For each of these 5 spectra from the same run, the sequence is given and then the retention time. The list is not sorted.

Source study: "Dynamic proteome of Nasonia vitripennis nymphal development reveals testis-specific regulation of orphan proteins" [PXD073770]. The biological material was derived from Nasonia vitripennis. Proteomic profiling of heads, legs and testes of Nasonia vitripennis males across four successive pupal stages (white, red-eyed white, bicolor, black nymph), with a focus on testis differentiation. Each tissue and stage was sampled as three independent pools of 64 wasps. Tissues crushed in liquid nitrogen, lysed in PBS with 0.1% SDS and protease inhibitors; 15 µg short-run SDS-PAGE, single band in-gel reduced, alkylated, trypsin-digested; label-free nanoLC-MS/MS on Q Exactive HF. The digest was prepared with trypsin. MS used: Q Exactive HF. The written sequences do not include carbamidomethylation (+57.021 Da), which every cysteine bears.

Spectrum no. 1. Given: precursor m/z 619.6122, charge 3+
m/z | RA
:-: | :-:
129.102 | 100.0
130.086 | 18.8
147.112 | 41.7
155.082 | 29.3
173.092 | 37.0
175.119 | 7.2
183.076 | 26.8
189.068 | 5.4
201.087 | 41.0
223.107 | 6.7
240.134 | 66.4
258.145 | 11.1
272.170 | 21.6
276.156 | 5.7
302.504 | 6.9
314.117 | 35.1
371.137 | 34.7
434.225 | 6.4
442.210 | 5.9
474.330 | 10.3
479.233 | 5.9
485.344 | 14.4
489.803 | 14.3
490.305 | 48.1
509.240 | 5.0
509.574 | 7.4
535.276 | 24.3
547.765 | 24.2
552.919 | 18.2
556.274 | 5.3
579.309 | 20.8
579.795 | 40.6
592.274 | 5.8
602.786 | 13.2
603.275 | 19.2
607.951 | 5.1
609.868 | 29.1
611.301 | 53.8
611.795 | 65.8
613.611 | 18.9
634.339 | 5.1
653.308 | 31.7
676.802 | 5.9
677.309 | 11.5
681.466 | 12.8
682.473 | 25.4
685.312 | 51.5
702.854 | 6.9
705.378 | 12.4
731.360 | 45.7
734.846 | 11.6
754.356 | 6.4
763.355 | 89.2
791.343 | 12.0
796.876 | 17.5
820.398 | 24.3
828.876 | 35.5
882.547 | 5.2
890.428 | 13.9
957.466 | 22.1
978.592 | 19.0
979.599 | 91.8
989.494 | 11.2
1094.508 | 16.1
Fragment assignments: y1 +K (147.112), y2 +E (276.156), y4 +GT (434.225), y5 +T (535.276), y6 +V (634.339), y7 +A (705.378), y8 +D (820.398), y9 +H (957.466), y9++ (479.233), y10 +H (1094.508), y10++ (547.765), y11++ +Q (611.795), y12++ +M(ox) (685.312), y13++ +V (734.846), y14++ +G (763.355), y14+++ (509.240), y15++ +M (828.876), y15+++ (552.919), b2 +EA (201.087), b15++ (791.343), y1-H2O (129.102), y1-NH3 (130.086), y2-H2O (258.145), y11-H2O++ (602.786), y11-NH3++ (603.275), y12-CH4SO++ (653.308), y12-NH3++ (676.802), y14-CH4SO++ (731.360), y14-H2O++ (754.356), y15-CH4SO++ (796.876), b2-H2O (183.076), b3-H2O (314.117), b4-H2O (371.137), a2 (173.092), parent-H2O+++ (613.611), internal-MG (189.068), y14+++ isotope (509.574)
Rank 1: EAMGVM(ox)QHHDAVTGTEK (confident)
Elution time: 16.1 minutes

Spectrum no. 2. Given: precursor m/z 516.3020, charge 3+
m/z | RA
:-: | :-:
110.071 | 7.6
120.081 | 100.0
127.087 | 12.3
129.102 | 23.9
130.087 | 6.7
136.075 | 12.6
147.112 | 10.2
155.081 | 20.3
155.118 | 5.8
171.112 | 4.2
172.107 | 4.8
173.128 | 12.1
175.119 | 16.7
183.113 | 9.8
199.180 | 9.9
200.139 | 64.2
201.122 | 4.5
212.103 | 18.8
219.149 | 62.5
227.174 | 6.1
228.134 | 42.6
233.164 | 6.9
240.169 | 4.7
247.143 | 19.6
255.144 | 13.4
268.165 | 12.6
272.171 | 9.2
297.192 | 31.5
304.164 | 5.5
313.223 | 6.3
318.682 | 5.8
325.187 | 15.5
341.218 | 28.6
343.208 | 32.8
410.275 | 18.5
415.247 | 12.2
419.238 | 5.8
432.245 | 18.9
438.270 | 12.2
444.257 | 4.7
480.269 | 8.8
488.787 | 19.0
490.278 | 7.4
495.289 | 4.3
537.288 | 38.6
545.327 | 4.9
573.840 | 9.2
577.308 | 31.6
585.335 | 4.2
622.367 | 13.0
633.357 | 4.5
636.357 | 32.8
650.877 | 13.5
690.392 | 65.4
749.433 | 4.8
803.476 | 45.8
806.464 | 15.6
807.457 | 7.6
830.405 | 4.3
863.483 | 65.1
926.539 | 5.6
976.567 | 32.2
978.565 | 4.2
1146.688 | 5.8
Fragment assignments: y1 +R (175.119), y3 +PA (343.208), y3++ (172.107), y4 +H (480.269), y5 +G (537.288), y6 +V (636.357), y6++ (318.682), y7 +I (749.433), y8 +G (806.464), y9 +G (863.483), y9++ (432.245), y10 +L (976.567), y10++ (488.787), y11++ +L (545.327), y12++ +G (573.840), y13++ +P (622.367), y13+++ (415.247), y14++ +G (650.877), b2 +VF (247.143), b3 +G (304.164), a2 (219.149), internal-GP-CO (127.087), internal-GP (155.081), internal-GL (171.112), internal-LL-CO (199.180), internal-GPG (212.103), internal-LL (227.174), internal-PGL (268.165), internal-GPGL (325.187), internal-PGLLG (438.270), internal-PGLLGG (495.289), immonium H (110.071), immonium F (120.081)
Rank 1: VFGPGLLGGIVGHPAR (confident)
Likely also present: NLILSAFPR/2 at m/z 515.81, with b2 (228.134), y2 (272.171), b3 (341.218), y3 (419.238), y4 (490.278), y5 (577.308), y6 (690.392), y7 (803.476)
Elution time: 71.4 minutes

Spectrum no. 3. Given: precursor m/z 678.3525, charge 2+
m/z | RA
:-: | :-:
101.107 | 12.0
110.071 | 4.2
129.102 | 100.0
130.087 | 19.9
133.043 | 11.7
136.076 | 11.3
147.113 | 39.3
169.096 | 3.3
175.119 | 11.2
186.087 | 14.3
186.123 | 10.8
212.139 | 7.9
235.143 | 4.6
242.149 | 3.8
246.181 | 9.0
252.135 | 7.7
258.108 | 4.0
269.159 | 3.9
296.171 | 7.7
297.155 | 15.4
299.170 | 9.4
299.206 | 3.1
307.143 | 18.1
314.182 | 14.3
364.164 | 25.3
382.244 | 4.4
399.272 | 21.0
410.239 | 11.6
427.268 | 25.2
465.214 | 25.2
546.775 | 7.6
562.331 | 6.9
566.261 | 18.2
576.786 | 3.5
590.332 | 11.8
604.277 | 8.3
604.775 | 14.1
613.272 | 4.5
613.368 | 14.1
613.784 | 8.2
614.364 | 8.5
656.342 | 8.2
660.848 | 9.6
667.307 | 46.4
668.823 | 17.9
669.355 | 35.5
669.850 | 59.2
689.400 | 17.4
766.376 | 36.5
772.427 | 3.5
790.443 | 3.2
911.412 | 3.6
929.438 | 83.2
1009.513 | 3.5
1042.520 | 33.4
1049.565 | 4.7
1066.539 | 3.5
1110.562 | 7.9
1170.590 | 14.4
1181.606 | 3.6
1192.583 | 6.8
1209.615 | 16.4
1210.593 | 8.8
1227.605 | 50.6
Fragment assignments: y1 +K (147.113), y2 +C (307.143), y3 +G (364.164), y4 +T (465.214), y5 +T (566.261), y6 +T (667.307), y7 +V (766.376), y8 +Y (929.438), y9 +I (1042.520), y10 +Q (1170.590), y11 +G (1227.605), b2 +KG (186.123), b3 +Q (314.182), b4 +I (427.268), b5 +Y (590.332), b6 +V (689.400), b7 +T (790.443), b10 +TTG (1049.565), y1-H2O (129.102), y1-NH3 (130.087), y10-H2O++ (576.786), y11-NH3 (1210.593), b2-NH3 (169.096), b3-H2O (296.171), b3-NH3 (297.155), b4-NH3 (410.239), b7-H2O (772.427), b11-NH3 (1192.583), a1 (101.107), a4 (399.272), parent-H2O++ (669.355), parent-NH3++ (669.850), internal-GQ (186.087), internal-QI (242.149), internal-GQI (299.170), immonium C(cam) (133.043), immonium Y (136.076)
Rank 1: KGQIYVTTTGCK (confident)
Elution time: 19.9 minutes

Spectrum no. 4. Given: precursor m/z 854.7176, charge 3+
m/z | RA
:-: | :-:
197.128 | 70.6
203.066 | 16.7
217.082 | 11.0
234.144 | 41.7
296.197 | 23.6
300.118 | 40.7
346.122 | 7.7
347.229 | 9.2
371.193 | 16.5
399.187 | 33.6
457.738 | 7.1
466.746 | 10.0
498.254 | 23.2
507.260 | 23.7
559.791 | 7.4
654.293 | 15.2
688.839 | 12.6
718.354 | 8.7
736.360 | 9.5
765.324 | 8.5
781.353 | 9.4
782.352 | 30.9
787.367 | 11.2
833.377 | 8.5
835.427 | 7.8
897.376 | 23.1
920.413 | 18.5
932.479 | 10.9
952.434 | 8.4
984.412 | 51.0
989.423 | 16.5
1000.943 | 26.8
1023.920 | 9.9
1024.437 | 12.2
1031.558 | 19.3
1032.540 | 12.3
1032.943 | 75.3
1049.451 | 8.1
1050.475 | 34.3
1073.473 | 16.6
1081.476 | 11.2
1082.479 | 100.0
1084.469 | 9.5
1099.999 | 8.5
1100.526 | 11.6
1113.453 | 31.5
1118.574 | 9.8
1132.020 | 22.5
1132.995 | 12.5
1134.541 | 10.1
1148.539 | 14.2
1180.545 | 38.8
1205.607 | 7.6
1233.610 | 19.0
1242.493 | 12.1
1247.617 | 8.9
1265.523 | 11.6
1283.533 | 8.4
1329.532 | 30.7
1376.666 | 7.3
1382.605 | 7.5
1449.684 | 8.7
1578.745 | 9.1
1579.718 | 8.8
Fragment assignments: y2 +SK (234.144), y3 +L (347.229), y4 +C (507.260), y5 +M(ox) (654.293), y6 +Q (782.352), y7 +D (897.376), y8 +S (984.412), y9 +E (1113.453), y10 +E (1242.493), y11 +S (1329.532), y13++ +TV (765.324), y16++ +YRE (989.423), y17++ +S (1032.943), y18++ +V (1082.479), y19++ +V (1132.020), y20++ +P (1180.545), y20+++ (787.367), b2 +SD (203.066), b3 +P (300.118), b4 +V (399.187), b5 +V (498.254), b10 (1134.541), b11 +V (1233.610), b13 +SE (1449.684), b15++ +ES (833.377), y6-CH4SO (718.354), y8-CH4SO (920.413), y9-CH4SO (1049.451), y11-CH4SO (1265.523), y17-CH4SO++ (1000.943), y17-NH3++ (1024.437), y18-CH4SO++ (1050.475), y18-H2O++ (1073.473), y20-CH4SO++ (1148.539), b14-NH3++ (781.353), a4 (371.193), a11 (1205.607), internal-PV (197.128), internal-SE (217.082), internal-PVV (296.197), internal-SEE (346.122)
Rank 1: SDPVVSYRETVSEESDQM(ox)CLSK (confident)
Elution time: 46.6 minutes

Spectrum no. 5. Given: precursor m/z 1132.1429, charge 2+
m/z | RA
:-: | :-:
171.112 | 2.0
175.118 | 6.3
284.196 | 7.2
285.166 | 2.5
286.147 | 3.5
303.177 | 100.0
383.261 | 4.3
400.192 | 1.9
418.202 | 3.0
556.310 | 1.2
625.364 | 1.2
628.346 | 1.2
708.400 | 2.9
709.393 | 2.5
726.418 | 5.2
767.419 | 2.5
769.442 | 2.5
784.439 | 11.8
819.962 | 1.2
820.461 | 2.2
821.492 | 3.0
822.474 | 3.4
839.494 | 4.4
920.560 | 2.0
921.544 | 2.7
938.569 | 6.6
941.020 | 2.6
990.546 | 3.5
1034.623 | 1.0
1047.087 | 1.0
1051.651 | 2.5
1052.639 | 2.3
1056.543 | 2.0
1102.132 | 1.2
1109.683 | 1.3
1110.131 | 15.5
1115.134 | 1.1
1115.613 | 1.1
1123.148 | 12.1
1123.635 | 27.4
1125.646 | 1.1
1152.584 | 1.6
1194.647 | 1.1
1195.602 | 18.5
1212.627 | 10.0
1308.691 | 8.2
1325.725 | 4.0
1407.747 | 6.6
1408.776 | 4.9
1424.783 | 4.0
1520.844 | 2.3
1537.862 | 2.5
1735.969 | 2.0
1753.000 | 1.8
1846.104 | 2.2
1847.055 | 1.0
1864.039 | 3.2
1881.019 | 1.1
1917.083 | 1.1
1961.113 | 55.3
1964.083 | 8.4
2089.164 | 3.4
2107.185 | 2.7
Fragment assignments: y1 +R (175.118), y2 +Q (303.177), y3 +D (418.202), y6 +PIR (784.439), y10 (1212.627), y11 +L (1325.725), y12 +V (1424.783), y13 +I (1537.862), y13++ (769.442), y14++ +T (819.962), y16 +QN (1881.019), y16++ (941.020), y17++ +V (990.546), y18++ +I (1047.087), b2 +VA (171.112), b3 +I (284.196), b4 +V (383.261), b6 +QN (625.364), b7 +T (726.418), b8 +I (839.494), b9 +V (938.569), b10 +L (1051.651), b17 (1846.104), b18 +D (1961.113), b19 +Q (2089.164), y2-H2O (285.166), y2-NH3 (286.147), y3-H2O (400.192), y6-NH3 (767.419), y10-NH3 (1195.602), y11-NH3 (1308.691), y12-NH3 (1407.747), y13-NH3 (1520.844), b7-H2O (708.400), b7-NH3 (709.393), b8-H2O (821.492), b8-NH3 (822.474), b9-H2O (920.560), b9-NH3 (921.544), b10-NH3 (1034.623), parent-H2O++ (1123.148), parent-NH3++ (1123.635), y14++ isotope (820.461)
Rank 1: VAIVQNTIVLPTTEPIRDQR (confident)
Elution time: 65.9 minutes